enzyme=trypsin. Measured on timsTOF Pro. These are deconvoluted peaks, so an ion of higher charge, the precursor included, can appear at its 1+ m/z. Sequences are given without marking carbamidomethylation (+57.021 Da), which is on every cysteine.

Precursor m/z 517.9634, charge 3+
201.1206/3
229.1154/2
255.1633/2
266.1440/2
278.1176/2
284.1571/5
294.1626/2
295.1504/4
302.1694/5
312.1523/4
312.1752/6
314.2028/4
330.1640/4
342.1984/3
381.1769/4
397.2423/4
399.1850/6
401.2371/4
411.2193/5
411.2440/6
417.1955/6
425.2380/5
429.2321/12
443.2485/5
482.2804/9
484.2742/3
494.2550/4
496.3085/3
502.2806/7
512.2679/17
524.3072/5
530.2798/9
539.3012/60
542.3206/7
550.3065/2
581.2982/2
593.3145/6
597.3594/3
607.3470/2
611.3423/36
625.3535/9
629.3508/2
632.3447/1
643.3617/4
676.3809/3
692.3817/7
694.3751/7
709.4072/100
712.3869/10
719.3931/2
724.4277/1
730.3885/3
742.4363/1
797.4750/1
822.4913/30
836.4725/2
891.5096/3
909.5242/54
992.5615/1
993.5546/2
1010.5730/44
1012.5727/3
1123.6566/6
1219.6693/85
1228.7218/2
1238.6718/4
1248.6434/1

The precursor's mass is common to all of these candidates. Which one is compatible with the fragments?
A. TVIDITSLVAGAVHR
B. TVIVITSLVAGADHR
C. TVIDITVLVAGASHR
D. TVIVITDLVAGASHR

A, TVIDITSLVAGAVHR. b and y ions matched in the spectrum: 17 for A, 5 for B, 12 for C and 6 for D.

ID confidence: 0.99
Explained peaks:
m/z 709.4072: y7+
m/z 539.3012: y5+
m/z 909.5242: y9+
m/z 1010.5730: y10+
m/z 611.3423: y12-NH3++
m/z 822.4913: y8+
m/z 429.2321: b4+
m/z 712.3869: b7-H2O+
m/z 482.2804: y4+
m/z 625.3535: b6-H2O+
m/z 542.3206: b5+
m/z 692.3817: y7-NH3+
m/z 593.3145: y6-NH3+
m/z 1123.6566: y11+
m/z 312.1752: y2+
m/z 417.1955: DITS internal
m/z 411.2440: y3+
m/z 302.1694: ITS internal
m/z 411.2193: b4-H2O+
m/z 524.3072: b5-H2O+
m/z 284.1571: ITS-H2O internal
m/z 443.2485: IDIT internal
m/z 295.1504: y2-NH3+
m/z 312.1523: DIT-H2O internal
m/z 1238.6718: y12+
m/z 330.1640: DIT internal
m/z 643.3617: b6+
m/z 401.2371: a4+
m/z 314.2028: b3+
m/z 342.1984: IDI internal
m/z 891.5096: y9-H2O+
m/z 730.3885: b7+
m/z 676.3809: y13++
m/z 201.1206: b2+
m/z 229.1154: ID internal
m/z 993.5546: y10-NH3+
m/z 992.5615: y10-H2O+